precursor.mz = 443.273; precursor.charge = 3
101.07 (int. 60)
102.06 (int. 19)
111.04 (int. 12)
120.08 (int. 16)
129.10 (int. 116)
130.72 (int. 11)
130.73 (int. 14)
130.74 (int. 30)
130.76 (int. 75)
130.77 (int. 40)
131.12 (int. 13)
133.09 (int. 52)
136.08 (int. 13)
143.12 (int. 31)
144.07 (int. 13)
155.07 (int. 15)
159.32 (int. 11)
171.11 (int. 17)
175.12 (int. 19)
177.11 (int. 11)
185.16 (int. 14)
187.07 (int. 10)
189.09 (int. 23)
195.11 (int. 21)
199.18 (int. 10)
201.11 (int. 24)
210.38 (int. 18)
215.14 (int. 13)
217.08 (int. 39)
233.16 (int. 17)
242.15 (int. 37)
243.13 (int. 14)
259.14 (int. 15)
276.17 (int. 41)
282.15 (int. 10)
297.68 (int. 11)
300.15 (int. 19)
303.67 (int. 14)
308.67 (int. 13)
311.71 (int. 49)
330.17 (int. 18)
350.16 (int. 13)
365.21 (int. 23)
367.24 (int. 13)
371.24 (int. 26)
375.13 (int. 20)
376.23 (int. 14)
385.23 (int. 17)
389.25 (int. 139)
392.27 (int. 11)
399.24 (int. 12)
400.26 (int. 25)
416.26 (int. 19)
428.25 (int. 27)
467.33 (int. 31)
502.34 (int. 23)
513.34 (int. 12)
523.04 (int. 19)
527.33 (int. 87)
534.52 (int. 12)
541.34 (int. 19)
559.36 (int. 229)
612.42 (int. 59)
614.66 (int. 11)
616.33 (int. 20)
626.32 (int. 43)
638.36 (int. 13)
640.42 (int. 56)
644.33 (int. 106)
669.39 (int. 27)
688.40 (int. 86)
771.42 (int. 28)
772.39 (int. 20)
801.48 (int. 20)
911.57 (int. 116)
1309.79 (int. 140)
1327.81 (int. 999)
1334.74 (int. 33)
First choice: ERIKLEGIITR (confident, 99%)
Mods: none
Calculated mass: 1326.7983 Da
Share of listed intensity explained: 58%
Protein: Structural maintenance of chromosomes protein 3 (SMC3, Q9UQE7)
Residues: 817-827
Protein's organism: Homo sapiens
Neutral mass: 1326.797 Da
Interpreted peaks: {"1327.81": "parent", "559.36": "y5", "389.25": "y3", "911.57": "y8-H2O", "527.33": "b4", "688.40": "y6", "612.42": "a5", "640.42": "b5", "311.71": "b5-H2O++", "276.17": "y2", "428.25": "int(KLEG)", "400.26": "y10+++", "502.34": "y4", "801.48": "y7", "300.15": "int(LEG)", "175.12": "y1", "102.06": "a1", "385.23": "b6++", "259.14": "y2-NH3", "376.23": "b6-H2O++", "399.24": "b3", "282.15": "int(LEG-H2O)"}

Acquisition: The sample was taken from Homo sapiens. Conditions of this sample: material: xenograft tumor from NSG mouse; clinical group: acute myeloid leukemia; extract: MHC class I peptides. No digest: the peptides were measured without adding a protease. Which instrument? Q Exactive HF.